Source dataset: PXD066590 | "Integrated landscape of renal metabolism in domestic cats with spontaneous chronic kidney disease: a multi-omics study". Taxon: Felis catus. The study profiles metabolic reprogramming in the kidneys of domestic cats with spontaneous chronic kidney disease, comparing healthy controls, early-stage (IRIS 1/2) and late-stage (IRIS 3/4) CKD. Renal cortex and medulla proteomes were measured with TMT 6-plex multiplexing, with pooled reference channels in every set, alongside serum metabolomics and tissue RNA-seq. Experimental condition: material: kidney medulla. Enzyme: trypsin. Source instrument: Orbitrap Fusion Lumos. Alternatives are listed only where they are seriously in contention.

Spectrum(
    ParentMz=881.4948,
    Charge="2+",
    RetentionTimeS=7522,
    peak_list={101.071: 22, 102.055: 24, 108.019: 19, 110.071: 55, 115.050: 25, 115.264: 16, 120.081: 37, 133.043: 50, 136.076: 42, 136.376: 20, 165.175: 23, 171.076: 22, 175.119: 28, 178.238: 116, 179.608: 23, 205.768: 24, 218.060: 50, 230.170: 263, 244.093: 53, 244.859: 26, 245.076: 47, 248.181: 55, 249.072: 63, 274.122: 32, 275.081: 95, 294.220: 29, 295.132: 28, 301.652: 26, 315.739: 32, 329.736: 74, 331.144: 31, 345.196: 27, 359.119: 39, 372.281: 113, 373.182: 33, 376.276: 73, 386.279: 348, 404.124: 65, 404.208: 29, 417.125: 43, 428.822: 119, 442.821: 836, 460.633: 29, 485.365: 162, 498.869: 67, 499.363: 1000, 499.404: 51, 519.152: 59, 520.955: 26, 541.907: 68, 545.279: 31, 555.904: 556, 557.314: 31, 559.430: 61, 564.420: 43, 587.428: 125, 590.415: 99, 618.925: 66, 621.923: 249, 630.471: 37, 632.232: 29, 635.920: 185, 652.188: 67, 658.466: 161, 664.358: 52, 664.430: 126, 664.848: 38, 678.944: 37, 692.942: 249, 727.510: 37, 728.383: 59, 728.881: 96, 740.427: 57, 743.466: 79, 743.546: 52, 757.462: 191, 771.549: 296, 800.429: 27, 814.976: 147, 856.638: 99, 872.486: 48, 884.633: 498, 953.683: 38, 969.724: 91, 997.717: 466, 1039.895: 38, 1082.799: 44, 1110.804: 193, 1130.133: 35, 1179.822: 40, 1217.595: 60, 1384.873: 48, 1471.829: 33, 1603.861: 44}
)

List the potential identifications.
[TMT6plex]-K[TMT6plex]ALLLLC[Carbamidomethyl]GGEDD (0.99)

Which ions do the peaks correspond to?
- 102.055: immonium E
- 133.043: immonium C(cam)
- 230.170: tag ion
- 244.093: internal-GGE
- 249.072: y2
- 275.081: internal-C[Carbamidomethyl]GG
- 331.144: internal-LC[Carbamidomethyl]G
- 359.119: internal-GGED
- 404.124: internal-C[Carbamidomethyl]GGE
- 417.125: y4-18
- 555.904: b6(2+)
- 559.430: a1
- 587.428: b1
- 630.471: a2
- 635.920: b7(2+)
- 652.188: y6
- 658.466: b2
- 664.430: b8(2+)
- 692.942: b9(2+)
- 757.462: b10(2+)
- 771.549: b3
- 814.976: b11(2+)
- 856.638: a4
- 872.486: parent-18(2+)
- 884.633: b4
- 969.724: a5
- 997.717: b5
- 1082.799: a6
- 1110.804: b6
- 1384.873: b9